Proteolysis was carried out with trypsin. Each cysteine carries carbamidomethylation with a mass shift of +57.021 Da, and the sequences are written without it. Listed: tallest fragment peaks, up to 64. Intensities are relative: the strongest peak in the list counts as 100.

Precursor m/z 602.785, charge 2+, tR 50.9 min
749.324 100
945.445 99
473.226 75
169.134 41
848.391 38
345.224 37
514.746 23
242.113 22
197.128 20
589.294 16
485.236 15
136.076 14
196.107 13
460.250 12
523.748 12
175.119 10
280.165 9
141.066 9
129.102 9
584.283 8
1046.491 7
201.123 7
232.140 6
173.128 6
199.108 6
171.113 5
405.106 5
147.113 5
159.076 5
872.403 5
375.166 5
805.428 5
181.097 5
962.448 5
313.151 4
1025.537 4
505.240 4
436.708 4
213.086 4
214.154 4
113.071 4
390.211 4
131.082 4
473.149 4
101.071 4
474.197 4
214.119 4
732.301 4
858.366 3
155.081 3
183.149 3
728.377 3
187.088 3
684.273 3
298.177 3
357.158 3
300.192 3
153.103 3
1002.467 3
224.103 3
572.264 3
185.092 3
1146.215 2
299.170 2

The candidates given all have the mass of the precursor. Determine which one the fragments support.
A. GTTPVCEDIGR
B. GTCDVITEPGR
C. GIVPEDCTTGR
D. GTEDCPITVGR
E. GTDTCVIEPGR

Which one? A, GTTPVCEDIGR.

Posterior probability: 0.99
Fragment assignments: 131.08 (a2+); 141.07 (b2-H2O+); 159.08 (b2+); 169.13 (int PV-CO); 171.11 (int IG); 175.12 (y1+); 181.10 (int TP-H2O); 197.13 (int PV); 199.11 (int TP); 232.14 (y2+); 242.11 (b3-H2O+); 280.17 (int TPV-H2O); 298.18 (int TPV); 345.22 (y3+); 357.16 (int PVC); 375.17 (y6++); 405.11 (int CED); 460.25 (y4+); 473.23 (y8++); 514.75 (y9-H2O++); 523.75 (y9++); 572.26 (y5-NH3+); 589.29 (y5+); 732.30 (y6-NH3+); 749.32 (y6+); 848.39 (y7+); 945.45 (y8+); 1046.49 (y9+)